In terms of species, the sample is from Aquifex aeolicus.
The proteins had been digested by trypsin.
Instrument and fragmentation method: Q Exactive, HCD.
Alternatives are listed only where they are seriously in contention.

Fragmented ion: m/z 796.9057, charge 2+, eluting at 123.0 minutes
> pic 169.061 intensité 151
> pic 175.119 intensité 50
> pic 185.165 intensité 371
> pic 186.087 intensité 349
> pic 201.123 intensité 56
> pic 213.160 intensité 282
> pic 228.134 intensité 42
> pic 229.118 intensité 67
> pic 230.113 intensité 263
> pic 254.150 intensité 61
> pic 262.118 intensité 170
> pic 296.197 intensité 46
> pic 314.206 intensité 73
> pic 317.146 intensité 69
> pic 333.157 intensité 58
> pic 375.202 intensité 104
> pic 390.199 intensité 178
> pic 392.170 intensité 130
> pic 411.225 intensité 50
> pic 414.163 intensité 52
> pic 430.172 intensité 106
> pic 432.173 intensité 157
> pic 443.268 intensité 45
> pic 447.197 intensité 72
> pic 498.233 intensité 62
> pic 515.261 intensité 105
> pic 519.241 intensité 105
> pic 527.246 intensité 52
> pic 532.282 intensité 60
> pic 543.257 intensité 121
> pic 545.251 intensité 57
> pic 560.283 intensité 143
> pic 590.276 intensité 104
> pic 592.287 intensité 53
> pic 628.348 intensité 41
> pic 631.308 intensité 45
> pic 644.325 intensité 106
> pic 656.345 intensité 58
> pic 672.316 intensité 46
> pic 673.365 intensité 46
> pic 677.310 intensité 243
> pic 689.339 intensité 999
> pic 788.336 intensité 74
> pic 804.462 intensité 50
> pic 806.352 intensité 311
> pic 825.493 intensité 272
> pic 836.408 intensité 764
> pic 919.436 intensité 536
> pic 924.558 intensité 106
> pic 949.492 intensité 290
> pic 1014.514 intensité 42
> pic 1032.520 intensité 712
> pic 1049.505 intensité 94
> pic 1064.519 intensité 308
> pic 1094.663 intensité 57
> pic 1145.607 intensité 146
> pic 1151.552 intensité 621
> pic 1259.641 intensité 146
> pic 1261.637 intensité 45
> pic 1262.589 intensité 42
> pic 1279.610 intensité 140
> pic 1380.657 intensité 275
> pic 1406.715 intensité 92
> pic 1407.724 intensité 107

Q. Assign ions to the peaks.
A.
175.119: y1
185.165: a2
201.123: int. SI
213.160: b2
229.118: int. DI
230.113: int. TQ
296.197: b3-H2O
314.206: b3
317.146: int. TQS
392.170: y3
432.173: int. TQSD
592.287: y5
631.308: y11-H2O(2+)
644.325: b6
672.316: y6-NH3
689.339: y6
836.408: y7
949.492: y8
1064.519: y9
1151.552: y10
1262.589: y11-NH3
1279.610: y11
1380.657: y12

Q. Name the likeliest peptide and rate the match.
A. VITQSDIFPSIC[+57.0215]GR
Probability: 99%
Likely interfering peptide: GQFNILLESAEGGEK/2 at m/z 796.40, with b2 186.087, b3 333.157, y4 390.199, b4 447.197, y5 519.241, b5 560.283, y6 590.276, b6 673.365, y7 677.310, y8 806.352, y9 919.436, y10 1032.520, y11 1145.607, y12 1259.641, y13 1406.715